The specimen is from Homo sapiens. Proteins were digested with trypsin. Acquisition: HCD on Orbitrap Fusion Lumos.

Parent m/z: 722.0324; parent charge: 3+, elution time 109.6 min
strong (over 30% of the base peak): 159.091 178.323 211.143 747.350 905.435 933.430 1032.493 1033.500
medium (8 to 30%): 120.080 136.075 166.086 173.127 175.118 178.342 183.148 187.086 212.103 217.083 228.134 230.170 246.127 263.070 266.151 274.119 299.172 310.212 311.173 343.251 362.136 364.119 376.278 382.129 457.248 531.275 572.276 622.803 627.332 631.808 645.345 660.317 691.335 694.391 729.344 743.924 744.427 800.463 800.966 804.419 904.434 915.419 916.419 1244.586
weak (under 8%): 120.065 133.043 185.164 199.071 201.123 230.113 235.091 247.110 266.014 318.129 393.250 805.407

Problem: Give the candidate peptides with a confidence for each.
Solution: (+229.16)-WDESWVQTVLPLVM(+15.99)DT, probability 0.99

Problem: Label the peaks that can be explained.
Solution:
120.065 y1
235.091 y2
382.129 y3
691.335 y6
804.419 y7
531.275 b2
660.317 b3
747.350 b4
933.430 b5
1032.493 b6
217.083 y2-H2O
318.129 y3-CH4SO
364.119 y3-H2O
627.332 y6-CH4SO
729.344 b4-H2O
915.419 b5-H2O
1244.586 b8-NH3
905.435 a5
310.212 internal VLP
362.136 internal VM(+15.99)D
457.248 internal PLVM(+15.99)
572.276 internal PLVM(+15.99)D
159.091 imm. W
230.170 whole tag
1033.500 b6 13C

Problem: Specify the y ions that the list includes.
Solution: y1, y2, y3, y6 and y7.

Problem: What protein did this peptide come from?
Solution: Chitobiosyldiphosphodolichol beta-mannosyltransferase (ALG1, Q9BT22), residues 449 to 464.

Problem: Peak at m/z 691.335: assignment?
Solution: m/z 691.335 = y6; the last 6 residues (PLVMDT), charge 1+.